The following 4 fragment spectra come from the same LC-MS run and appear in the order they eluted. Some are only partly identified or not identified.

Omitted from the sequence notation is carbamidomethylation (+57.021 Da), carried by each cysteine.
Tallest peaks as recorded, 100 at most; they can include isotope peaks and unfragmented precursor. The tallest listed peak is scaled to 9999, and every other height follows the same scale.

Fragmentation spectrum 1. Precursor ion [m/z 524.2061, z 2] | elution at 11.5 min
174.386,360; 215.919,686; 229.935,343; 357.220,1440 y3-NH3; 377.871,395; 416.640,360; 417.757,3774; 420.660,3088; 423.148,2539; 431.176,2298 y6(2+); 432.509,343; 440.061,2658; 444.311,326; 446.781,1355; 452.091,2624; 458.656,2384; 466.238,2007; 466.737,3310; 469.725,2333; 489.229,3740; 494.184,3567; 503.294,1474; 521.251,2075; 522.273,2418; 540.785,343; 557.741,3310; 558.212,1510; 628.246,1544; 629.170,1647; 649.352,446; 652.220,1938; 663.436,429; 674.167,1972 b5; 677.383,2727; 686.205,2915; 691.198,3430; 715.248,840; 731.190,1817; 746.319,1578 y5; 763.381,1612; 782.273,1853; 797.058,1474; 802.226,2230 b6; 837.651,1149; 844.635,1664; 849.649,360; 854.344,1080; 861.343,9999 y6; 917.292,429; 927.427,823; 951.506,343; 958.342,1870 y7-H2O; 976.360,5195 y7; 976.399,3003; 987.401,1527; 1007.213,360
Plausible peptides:
#1 ADDY[+79.9663]EQVK (99%)

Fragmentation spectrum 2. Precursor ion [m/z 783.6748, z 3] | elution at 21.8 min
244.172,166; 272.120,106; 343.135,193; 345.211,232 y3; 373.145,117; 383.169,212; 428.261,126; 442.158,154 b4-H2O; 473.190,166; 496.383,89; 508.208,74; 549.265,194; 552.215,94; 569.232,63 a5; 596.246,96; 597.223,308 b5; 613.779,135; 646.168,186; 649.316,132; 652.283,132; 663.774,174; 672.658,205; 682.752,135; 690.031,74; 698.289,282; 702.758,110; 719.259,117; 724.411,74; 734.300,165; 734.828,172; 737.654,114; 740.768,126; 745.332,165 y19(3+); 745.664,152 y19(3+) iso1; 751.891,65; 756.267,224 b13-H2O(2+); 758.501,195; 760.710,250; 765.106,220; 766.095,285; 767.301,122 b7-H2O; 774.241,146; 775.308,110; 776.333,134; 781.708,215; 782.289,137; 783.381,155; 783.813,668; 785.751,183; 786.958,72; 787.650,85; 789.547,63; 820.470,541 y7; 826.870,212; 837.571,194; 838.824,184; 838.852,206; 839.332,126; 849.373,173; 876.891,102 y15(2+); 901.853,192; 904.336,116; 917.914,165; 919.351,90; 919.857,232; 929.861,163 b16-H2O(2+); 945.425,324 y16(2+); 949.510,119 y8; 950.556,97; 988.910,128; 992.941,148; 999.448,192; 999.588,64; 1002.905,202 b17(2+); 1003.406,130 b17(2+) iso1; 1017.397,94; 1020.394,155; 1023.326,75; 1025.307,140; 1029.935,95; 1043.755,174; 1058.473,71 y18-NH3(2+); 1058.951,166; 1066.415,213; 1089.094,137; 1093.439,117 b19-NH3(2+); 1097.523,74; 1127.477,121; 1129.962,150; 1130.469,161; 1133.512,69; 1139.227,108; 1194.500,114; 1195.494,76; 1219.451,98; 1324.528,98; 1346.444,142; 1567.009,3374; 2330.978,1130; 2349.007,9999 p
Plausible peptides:
#1 DTENHTSVDGY[+79.9663]TEPHIQPTK (80%)
#2 DTENHTS[+79.9663]VDGYTEPHIQPTK (5%)
The site of the modification is ambiguous.

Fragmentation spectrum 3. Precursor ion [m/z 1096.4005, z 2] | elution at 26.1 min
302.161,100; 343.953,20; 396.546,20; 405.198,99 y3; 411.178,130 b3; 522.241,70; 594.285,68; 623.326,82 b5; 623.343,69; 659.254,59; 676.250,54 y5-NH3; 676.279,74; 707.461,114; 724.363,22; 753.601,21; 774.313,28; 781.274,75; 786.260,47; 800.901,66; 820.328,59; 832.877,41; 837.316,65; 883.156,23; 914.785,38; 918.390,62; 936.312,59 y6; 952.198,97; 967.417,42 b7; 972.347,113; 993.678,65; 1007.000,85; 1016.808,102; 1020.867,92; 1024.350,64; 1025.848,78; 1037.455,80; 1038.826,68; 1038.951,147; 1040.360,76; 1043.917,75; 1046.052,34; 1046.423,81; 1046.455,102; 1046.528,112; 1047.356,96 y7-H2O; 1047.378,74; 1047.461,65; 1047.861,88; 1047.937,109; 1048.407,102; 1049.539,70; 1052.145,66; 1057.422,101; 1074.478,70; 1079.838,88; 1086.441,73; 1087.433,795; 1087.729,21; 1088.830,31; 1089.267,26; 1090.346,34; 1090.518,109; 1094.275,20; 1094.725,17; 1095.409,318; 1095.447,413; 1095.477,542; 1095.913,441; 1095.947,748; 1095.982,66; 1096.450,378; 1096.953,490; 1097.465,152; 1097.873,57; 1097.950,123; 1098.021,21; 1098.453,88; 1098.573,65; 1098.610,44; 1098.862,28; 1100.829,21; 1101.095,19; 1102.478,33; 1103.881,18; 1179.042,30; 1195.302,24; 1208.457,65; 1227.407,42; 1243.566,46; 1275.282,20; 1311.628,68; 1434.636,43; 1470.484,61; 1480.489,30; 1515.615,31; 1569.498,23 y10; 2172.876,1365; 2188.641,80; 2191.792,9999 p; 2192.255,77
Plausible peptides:
#1 LHCIVTY[+79.9663]CEY[+79.9663]CQEEK (35%)
#2 LHCIVT[+79.9663]Y[+79.9663]CEYCQEEK (15%)
#3 LHCIVT[+79.9663]YCEY[+79.9663]CQEEK (10%)
The site of the modification is ambiguous.

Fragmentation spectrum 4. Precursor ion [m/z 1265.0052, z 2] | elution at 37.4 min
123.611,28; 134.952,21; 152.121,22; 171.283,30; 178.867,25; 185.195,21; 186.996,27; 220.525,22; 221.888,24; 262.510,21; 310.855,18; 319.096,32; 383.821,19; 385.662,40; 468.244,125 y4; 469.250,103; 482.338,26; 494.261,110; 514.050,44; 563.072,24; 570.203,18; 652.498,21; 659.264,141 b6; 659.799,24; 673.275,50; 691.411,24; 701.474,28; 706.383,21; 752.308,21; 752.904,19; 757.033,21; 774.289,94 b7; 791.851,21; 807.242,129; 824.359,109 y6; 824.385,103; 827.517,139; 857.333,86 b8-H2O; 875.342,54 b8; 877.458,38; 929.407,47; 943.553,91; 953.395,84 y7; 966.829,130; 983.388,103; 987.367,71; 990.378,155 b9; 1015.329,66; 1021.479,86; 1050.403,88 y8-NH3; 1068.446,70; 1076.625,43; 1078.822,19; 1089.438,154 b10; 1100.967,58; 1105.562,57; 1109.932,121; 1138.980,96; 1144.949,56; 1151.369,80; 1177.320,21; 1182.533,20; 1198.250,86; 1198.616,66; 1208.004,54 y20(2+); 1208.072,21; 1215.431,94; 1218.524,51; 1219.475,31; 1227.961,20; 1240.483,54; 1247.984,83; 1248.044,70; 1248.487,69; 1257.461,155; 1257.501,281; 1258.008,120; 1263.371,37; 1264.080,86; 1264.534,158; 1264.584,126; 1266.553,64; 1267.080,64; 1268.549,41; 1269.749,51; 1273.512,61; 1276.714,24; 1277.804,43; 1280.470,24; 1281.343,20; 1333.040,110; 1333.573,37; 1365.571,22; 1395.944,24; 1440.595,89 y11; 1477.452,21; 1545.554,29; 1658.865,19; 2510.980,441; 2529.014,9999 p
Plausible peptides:
#1 NQDATEDTDVQNMNEY[+79.9663]LSSFK (85%)

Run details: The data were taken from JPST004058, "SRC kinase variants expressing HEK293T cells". The sample originates from Homo sapiens. Conditions of this sample: strain: HEK293T; material: cell lysate; extract: TiO2 phosphopeptide enrichment. The digesting enzyme was trypsin.